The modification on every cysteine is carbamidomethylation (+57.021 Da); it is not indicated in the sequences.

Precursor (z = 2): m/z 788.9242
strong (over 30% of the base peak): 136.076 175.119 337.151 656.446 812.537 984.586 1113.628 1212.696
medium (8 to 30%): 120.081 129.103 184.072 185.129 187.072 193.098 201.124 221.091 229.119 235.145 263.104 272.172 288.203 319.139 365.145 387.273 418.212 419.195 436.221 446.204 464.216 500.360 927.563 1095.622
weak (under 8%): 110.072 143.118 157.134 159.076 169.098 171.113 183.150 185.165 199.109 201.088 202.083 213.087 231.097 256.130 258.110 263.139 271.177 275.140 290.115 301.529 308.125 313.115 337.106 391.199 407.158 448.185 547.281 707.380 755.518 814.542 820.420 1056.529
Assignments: y_1 at 175.119 | y_2 at 288.203 | y_3 at 387.273 | y_4 at 500.360 | y_6 at 656.446 | y_7 at 755.518 | y_8 at 812.537 | y_9 at 927.563 | y_10 at 984.586 | y_11 at 1113.628 | y_12 at 1212.696 | b_3 at 202.083 | b_4 at 365.145 | b_5 at 464.216 | y_2-NH3 at 271.177 | y_11-H2O at 1095.622 | b_3-H2O at 184.072 | b_5-H2O at 446.204 | a_4 at 337.151 | a_5 at 436.221 | internal EG-CO at 159.076 | internal EG at 187.072 | internal GY-CO at 193.098 | internal VE-CO at 201.124 | internal GY at 221.091 | internal VE at 229.119 | internal YV-CO at 235.145 | internal YV at 263.139 | internal SGY-H2O at 290.115 | internal SGY at 308.125 | immonium Y at 136.076
Sequences that fit:
- GSGYVEGDGVGVLVLR, 99%
Formula: C69H113N19O23
Cleavages seen: 12 of 15
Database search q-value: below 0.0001

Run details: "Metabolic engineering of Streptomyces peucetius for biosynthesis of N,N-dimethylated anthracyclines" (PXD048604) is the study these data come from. Sample source (organism): Streptomyces peucetius subsp. caesius. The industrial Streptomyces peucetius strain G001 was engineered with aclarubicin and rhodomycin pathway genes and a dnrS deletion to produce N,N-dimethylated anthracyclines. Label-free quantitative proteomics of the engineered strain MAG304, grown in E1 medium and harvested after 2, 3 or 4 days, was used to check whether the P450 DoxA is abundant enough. The sample was digested using trypsin. Instrument: Q Exactive HF, HCD.